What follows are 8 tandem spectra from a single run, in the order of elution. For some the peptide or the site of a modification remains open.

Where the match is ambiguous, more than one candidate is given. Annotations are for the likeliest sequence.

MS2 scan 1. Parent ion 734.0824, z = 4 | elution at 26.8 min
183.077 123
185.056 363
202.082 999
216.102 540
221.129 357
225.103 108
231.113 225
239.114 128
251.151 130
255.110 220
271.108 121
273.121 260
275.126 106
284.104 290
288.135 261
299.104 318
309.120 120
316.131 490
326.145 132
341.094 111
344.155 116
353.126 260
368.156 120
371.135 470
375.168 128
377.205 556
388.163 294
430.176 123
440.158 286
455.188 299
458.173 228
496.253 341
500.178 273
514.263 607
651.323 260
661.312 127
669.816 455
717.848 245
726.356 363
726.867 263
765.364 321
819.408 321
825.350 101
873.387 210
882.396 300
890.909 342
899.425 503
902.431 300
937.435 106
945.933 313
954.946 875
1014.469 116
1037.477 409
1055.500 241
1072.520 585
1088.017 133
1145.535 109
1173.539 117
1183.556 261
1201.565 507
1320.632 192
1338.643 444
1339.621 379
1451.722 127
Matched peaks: 185.056 [b2-NH3], 202.082 [b2], 239.114 [int HT], 251.151 [int LH], 255.110 [int GNT-H2O], 273.121 [int GNT], 275.126 [int HH], 288.135 [int WE-CO], 316.131 [int WE], 344.155 [int AGNT], 368.156 [int HTE], 371.135 [b3-NH3], 377.205 [y3], 388.163 [b3], 430.176 [int NWE], 496.253 [y4-H2O], 500.178 [b4-NH3], 514.263 [y4], 651.323 [y5], 661.312 [y11-NH3++], 669.816 [y11++], 717.848 [y12-NH3++], 726.356 [y12++], 765.364 [y6], 819.408 [y14++], 890.909 [y15-NH3++], 899.425 [y15++], 902.431 [y7], 954.946 [y16-H2O++], 1037.477 [y17++], 1055.500 [y9-NH3], 1072.520 [y9], 1088.017 [y18++], 1173.539 [y20++], 1183.556 [y10-H2O], 1201.565 [y10], 1320.632 [y11-H2O], 1338.643 [y11], 1451.722 [y12]
Interpretation: SNWEAGNTFT[Formyl]C[Carbamidomethyl]SVLHEGLHNHHTEK
Estimated confidence: likely
Next best: SNWEAGNT[Formyl]FTC[Carbamidomethyl]SVLHEGLHNHHTEK (unlikely)
Neutral mass: 2932.300 Da

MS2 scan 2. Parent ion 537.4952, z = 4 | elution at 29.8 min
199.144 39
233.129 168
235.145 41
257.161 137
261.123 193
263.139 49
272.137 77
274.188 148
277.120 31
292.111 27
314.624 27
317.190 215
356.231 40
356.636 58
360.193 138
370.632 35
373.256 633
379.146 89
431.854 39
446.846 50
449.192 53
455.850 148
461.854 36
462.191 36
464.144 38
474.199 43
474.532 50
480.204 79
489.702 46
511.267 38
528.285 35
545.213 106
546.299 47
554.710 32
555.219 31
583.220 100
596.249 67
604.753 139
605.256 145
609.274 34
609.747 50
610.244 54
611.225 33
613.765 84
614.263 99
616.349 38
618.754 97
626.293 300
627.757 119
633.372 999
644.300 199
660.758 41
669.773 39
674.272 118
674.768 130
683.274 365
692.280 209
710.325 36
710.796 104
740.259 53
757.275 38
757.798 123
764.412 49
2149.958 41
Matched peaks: 199.144 [int VV], 233.129 [int PY-CO], 235.145 [int YV-CO], 257.161 [y2-NH3], 261.123 [int PY], 263.139 [int YV], 272.137 [int DR], 274.188 [y2], 277.120 [int FE], 317.190 [y5++], 356.231 [y3-NH3], 360.193 [int PYV], 373.256 [y3], 461.854 [b11+++], 462.191 [b11+++ isotope], 464.144 [int PE[Cation:Ca]AQ], 511.267 [b4-H2O], 545.213 [b9-H2O++], 616.349 [y5-NH3], 618.754 [b10-H2O++], 626.293 [b5-H2O], 627.757 [b10++], 633.372 [y5], 644.300 [b5], 683.274 [b11-H2O++], 692.280 [b11++], 740.259 [int PE[Cation:Ca]AQFE], 757.798 [b12++], 764.412 [y6]
Interpretation: EKDRDPEAQFEMPYVVR with a calcium ion in place of two protons (+37.947 Da) (unlocalised)
Estimated confidence: possible
Neutral mass: 2145.952 Da

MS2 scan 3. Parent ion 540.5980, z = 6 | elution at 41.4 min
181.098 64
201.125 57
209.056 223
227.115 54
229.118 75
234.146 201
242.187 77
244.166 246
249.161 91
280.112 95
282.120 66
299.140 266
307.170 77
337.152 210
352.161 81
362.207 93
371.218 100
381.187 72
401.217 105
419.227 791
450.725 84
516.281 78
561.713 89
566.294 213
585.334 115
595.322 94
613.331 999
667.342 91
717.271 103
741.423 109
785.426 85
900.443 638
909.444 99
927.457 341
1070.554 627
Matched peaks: 201.125 [b2], 362.207 [y4], 401.217 [y5-H2O], 419.227 [y5], 450.725 [b8++], 566.294 [y6], 585.334 [b5], 667.342 [y7], 785.426 [b7], 900.443 [b8], 909.444 [y9-H2O], 927.457 [y9]
Interpretation: ISRVEAEDVGVYYC[Carbamidomethyl]AN[Deamidated]LQELPYTFGGGTK selected as M+1
Estimated confidence: possible
Next best: ISRVEAEDVGVYYC[Carbamidomethyl]ANLQELPYTFGGGTK selected as M+2 (unlikely); ISRVEAEDVGVYYC[Carbamidomethyl]ANLQ[Deamidated]ELPYTFGGGTK selected as M+1 (unlikely)
Neutral mass: 3237.544 Da (M+1 peak)

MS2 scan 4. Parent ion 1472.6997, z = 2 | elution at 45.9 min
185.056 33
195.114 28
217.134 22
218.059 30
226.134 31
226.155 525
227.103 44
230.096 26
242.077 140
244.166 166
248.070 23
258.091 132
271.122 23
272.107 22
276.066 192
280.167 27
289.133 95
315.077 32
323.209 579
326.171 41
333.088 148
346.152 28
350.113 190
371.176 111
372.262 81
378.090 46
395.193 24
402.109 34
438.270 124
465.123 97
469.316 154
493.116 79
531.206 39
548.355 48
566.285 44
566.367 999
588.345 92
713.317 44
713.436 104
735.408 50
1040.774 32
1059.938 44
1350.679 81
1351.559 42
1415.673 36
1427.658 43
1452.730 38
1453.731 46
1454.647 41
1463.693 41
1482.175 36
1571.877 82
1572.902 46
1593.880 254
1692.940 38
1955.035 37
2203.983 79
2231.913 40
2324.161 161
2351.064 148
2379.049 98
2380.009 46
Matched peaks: 195.114 [int PP], 218.059 [int C[Carbamidomethyl]G], 226.155 [y2-H2O], 230.096 [int PC[Carbamidomethyl]-CO], 244.166 [y2], 248.070 [a2], 258.091 [int PC[Carbamidomethyl]], 276.066 [b2], 289.133 [int C[Carbamidomethyl]K], 315.077 [b3-H2O], 323.209 [int PPK], 333.088 [b3], 371.176 [int PC[Carbamidomethyl]I], 372.262 [y3], 378.090 [int C[Carbamidomethyl]GC[Carbamidomethyl]], 465.123 [a4], 469.316 [y4], 493.116 [b4], 531.206 [int PC[Carbamidomethyl]IC[Carbamidomethyl]], 566.367 [y5], 713.436 [y6], 1059.938 [b18++], 1463.693 [p-H2O++], 1593.880 [y14], 1692.940 [y15], 2324.161 [y20], 2379.049 [b20]
Interpretation: DC[Carbamidomethyl]GC[Carbamidomethyl]KPC[Carbamidomethyl]IC[Carbamidomethyl]TVPEVSSVFIFPPKPK with a sodium ion in place of a proton (+21.982 Da); the site is not settled
Estimated confidence: probable
Neutral mass: 2943.385 Da

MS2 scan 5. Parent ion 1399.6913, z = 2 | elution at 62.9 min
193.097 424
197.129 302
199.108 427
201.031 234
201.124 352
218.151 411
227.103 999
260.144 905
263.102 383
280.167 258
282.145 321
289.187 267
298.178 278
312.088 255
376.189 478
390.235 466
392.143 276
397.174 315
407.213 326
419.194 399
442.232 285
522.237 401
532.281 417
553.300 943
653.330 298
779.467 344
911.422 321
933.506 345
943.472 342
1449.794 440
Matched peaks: 199.108 [int PT], 201.124 [y2-NH3], 218.151 [y2], 260.144 [b2], 263.102 [int FD], 289.187 [y3], 376.189 [int FDI], 390.235 [y4], 392.143 [int FED], 407.213 [b3], 419.194 [int YASP], 442.232 [int PTTAA], 522.237 [b4], 553.300 [y5], 779.467 [y7], 911.422 [b7], 943.472 [y18++], 1449.794 [y14]
Interpretation: MKFDIFEDYASPTTAAQTLLYTAAK selected as M+2
Estimated confidence: probable
Modified residues: none; Molecular formula: C128H194N28O40S; Organism: Homo sapiens; Neutral mass: 2797.368 Da (M+2 peak)

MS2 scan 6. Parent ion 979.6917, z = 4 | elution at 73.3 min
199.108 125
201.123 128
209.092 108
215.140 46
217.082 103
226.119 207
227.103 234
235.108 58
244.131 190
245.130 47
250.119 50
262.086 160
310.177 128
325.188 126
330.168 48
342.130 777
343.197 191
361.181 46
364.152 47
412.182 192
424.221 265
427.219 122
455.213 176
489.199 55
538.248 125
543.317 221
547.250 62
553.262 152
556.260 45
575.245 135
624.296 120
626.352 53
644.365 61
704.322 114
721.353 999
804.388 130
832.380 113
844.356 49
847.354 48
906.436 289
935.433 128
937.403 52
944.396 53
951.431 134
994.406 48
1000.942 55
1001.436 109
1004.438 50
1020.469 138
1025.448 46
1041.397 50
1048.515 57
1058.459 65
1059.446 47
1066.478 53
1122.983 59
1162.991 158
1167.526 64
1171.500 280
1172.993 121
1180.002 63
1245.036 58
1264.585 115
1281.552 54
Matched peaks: 201.123 [int SL], 215.140 [int LT], 217.082 [int TD], 226.119 [b2-H2O], 227.103 [b2-NH3], 244.131 [b2], 245.130 [int FP], 262.086 [int TC[Carbamidomethyl]], 310.177 [y2], 325.188 [b3-H2O], 330.168 [int ITD], 342.130 [int PED], 343.197 [b3], 361.181 [y6++], 364.152 [int TDF], 412.182 [int PAEN], 424.221 [y3], 455.213 [int PEDI], 489.199 [int FPED], 543.317 [b5], 553.262 [y4], 556.260 [int PEDIT], 575.245 [int PAENY], 624.296 [y5], 626.352 [b6-H2O], 644.365 [b6], 704.322 [y6-NH3], 721.353 [y6], 804.388 [b7], 832.380 [y7-NH3], 844.356 [y13++], 906.436 [y8], 944.396 [y15++], 951.431 [b8], 1000.942 [y16++], 1001.436 [y16++ isotope], 1020.469 [y9], 1058.459 [y17++], 1122.983 [y18++], 1162.991 [y19-NH3++], 1171.500 [y19++], 1245.036 [y20++]
Interpretation: DKVSLTC[Carbamidomethyl]M[Oxidation]ITDFFPEDITVEWQWNGQPAENYK + a potassium ion in place of a proton (+37.956 Da) (site open)
Estimated confidence: possible
Next best: DKVSLTC[Carbamidomethyl]MITDFFP[Oxidation]EDITVEWQWNGQPAENYK, carrying a potassium ion in place of a proton (+37.956 Da) at an undetermined site (unlikely); DKVSLTC[Carbamidomethyl]MITDFFPEDITVEWQW[Oxidation]NGQPAENYK plus a potassium ion in place of a proton (+37.956 Da), site not determined (unlikely); DKVSLTC[Carbamidomethyl]MITDFFPEDITVEW[Oxidation]QWNGQPAENYK + a potassium ion in place of a proton (+37.956 Da) (site open) (unlikely)
Neutral mass: 3914.738 Da

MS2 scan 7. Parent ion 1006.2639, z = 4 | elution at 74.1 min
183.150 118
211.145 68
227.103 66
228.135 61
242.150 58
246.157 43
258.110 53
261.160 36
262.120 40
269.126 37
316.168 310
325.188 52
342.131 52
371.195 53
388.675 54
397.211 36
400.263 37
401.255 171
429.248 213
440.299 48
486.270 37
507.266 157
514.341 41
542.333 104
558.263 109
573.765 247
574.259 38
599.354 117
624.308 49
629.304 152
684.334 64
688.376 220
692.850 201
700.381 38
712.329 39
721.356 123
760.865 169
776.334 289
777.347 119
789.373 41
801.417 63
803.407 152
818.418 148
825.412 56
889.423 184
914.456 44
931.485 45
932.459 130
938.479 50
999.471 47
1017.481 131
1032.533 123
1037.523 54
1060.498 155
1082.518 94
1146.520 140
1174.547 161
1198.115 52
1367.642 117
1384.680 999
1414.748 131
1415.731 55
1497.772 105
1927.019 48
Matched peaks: 183.150 [int LP-CO], 211.145 [int LP], 228.135 [int LN], 242.150 [int LQ], 246.157 [y2], 258.110 [int QE], 261.160 [int FL], 262.120 [int NF], 316.168 [int PAF], 325.188 [int PLN], 371.195 [int LQE], 388.675 [b7++], 429.248 [int LPAF], 542.333 [int PAFLL], 558.263 [b5], 573.765 [b10++], 629.304 [b6], 684.334 [y12-NH3++], 688.376 [y6], 692.850 [y12++], 760.865 [b13++], 776.334 [b7], 789.373 [b14++], 803.407 [y7], 889.423 [b8], 932.459 [y8], 999.471 [b9-H2O], 1017.481 [b9], 1060.498 [y9], 1082.518 [b10-CH4SO], 1146.520 [b10], 1174.547 [y10], 1367.642 [y12-NH3], 1384.680 [y12], 1414.748 [b26-H2O++], 1497.772 [y13]
Interpretation: RNSEAAM[Oxidation]LQELNFGAYLGLPAFLLPLNQEDNTNLAR selected as M+2
Estimated confidence: probable
Modified residues: oxidation on M7; Molecular formula: C177H279N49O56S; Organism: Homo sapiens; Neutral mass: 4021.026 Da (M+2 peak)

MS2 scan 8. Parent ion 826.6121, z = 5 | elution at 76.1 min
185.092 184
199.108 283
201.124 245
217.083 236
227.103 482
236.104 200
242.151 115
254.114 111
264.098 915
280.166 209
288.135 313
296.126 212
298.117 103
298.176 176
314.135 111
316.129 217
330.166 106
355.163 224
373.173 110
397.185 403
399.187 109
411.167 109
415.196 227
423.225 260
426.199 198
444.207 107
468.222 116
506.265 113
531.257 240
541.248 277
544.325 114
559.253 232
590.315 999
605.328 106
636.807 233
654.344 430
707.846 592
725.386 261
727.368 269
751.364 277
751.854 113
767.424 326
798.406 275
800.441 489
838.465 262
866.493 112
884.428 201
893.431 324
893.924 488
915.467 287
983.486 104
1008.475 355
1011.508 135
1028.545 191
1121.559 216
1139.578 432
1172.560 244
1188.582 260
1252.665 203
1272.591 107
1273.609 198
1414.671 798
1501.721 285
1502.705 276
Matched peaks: 280.166 [int LSP-H2O], 288.135 [a2], 296.126 [int SPE-H2O], 298.117 [b2-H2O], 298.176 [int LSP], 314.135 [int SPE], 316.129 [b2], 330.166 [int SEL], 397.185 [b3-H2O], 415.196 [b3], 444.207 [int EKAD], 468.222 [b4-H2O], 506.265 [y9-NH3++], 544.325 [y4], 654.344 [int PEKADI], 707.846 [y12++], 751.364 [y13++], 800.441 [y7], 915.467 [y8], 1008.475 [b9-H2O], 1011.508 [y9-NH3], 1028.545 [y9], 1121.559 [b10-H2O], 1139.578 [b10], 1188.582 [y10], 1252.665 [b11], 1272.591 [y23-NH3++], 1414.671 [y12], 1501.721 [y13]
Interpretation: EWVAPEKADIIVSELLGSFADNELSPEC[Carbamidomethyl]LDGAQHFLK selected as M+1
Estimated confidence: likely
Next best: EWVAPEKADIIVSELLGSFADN[Deamidated]ELSPEC[Carbamidomethyl]LDGAQHFLK (unlikely)
Organism: Homo sapiens; Neutral mass: 4128.024 Da (M+1 peak)

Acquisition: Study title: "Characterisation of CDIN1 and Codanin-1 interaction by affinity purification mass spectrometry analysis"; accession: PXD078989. The sample under study is from Homo sapiens. Experimental condition: strain: HUDEP-2. Proteins were proteolysed with trypsin. Peptides were fragmented with HCD and the spectra were recorded on Q Exactive.